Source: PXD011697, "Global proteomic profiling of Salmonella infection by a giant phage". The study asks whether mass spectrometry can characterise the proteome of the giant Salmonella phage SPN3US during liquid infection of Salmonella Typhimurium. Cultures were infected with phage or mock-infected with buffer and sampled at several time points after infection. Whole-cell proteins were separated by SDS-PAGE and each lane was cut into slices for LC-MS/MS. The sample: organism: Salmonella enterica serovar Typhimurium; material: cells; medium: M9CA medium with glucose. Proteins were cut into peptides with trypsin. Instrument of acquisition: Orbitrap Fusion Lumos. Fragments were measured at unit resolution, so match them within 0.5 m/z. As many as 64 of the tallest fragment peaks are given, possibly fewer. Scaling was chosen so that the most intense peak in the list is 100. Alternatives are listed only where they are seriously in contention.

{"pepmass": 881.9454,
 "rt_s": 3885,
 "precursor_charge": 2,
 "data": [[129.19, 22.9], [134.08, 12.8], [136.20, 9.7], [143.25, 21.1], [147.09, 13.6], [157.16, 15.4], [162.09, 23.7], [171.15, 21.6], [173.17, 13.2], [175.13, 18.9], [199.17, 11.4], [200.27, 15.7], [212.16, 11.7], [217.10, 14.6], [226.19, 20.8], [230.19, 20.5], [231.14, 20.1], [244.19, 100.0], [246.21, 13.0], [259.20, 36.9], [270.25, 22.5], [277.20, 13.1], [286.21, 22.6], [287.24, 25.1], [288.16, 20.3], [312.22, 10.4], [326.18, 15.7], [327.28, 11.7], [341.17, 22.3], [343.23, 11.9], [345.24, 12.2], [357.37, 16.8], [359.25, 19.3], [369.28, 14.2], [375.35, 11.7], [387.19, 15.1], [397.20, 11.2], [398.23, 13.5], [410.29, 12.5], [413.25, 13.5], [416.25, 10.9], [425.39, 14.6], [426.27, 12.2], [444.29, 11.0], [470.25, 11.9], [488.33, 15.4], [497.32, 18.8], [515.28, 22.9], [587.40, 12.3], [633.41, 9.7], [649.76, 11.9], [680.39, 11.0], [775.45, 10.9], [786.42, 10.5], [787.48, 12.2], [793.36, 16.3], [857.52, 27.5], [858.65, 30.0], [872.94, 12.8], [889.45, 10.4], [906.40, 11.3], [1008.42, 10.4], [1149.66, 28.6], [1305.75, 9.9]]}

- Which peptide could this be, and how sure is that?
  * VADTAGVSDNSEFLIPK: 0.99

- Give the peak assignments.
  129.19 -> y(1)-H2O, 143.25 -> a(2), 147.09 -> y(1), 171.15 -> b(2), 226.19 -> y(2)-H2O, 244.19 -> y(2), 286.21 -> b(3), 357.37 -> y(3), 359.25 -> a(4), 369.28 -> b(4)-H2O, 387.19 -> b(4), 470.25 -> y(4), 497.32 -> b(6)-H2O, 515.28 -> b(6), 872.94 -> prec-H2O(2+), 1149.66 -> y(10), 1305.75 -> y(12)

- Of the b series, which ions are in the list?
  b2, b3, b4 and b6.

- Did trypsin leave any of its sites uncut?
  It has none.

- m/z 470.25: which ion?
  The identity of the m/z 470.25 peak is y(4): the last 4 residues (LIPK), charge 1+.

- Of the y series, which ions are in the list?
  y1, y2, y3, y4, y10 and y12.